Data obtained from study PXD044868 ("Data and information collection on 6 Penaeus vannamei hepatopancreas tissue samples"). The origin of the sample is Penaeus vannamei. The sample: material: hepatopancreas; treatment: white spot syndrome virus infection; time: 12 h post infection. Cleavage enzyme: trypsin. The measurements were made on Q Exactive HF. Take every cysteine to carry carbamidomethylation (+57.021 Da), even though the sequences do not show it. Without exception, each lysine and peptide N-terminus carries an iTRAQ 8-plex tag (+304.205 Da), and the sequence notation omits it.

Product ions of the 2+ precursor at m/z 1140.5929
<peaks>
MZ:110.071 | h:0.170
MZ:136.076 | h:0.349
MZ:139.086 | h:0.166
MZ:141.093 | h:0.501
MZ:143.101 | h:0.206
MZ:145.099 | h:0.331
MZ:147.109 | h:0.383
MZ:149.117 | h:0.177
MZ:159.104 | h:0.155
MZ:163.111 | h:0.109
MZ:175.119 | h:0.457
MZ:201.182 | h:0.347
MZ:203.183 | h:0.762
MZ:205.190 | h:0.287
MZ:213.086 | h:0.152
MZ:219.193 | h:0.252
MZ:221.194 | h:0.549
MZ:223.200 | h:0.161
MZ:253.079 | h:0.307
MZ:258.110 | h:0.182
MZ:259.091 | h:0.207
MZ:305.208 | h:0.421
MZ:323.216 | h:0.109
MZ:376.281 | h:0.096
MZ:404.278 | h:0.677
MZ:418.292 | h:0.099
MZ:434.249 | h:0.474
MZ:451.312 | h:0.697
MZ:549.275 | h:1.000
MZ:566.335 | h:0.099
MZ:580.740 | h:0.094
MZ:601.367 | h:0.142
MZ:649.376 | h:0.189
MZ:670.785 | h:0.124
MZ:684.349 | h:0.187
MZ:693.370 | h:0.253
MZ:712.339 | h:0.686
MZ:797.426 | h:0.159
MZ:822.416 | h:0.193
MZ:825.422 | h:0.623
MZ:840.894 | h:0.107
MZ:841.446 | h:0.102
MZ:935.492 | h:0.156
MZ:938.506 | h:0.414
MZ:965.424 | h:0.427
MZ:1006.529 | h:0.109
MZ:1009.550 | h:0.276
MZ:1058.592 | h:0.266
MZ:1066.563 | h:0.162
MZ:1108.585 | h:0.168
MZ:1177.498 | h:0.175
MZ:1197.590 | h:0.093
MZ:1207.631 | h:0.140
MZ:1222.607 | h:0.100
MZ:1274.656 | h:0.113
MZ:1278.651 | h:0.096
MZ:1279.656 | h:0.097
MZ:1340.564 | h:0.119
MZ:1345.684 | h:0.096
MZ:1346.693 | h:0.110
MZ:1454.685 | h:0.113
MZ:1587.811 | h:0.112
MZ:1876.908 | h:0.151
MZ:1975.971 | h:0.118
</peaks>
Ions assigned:
- 175.12: y1
- 601.37: y5
- 1058.59: y10
- 1274.66: y12
- 1345.68: y13
- 1587.81: y15
- 1876.91: y18
- 404.28: b1
- 693.37: b4
- 822.42: b5
- 935.49: b6
- 1006.53: b7
- 1222.61: b9
- 841.45: y8-NH3
- 376.28: a1
- 1346.69: y13 iso1
Matches:
#1 VSSDELATDVTGAEALLER | good, 90%
Bond coverage: 8 of 18; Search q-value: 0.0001; Protein: Spectrin alpha chain (C7M84_018870, A0A3R7LUE4); Species: Penaeus vannamei; Peptide ends: one end was not made by the enzyme; Residues the ladder does not order: S2-D4, T8-D9, V10-E14, A15-E18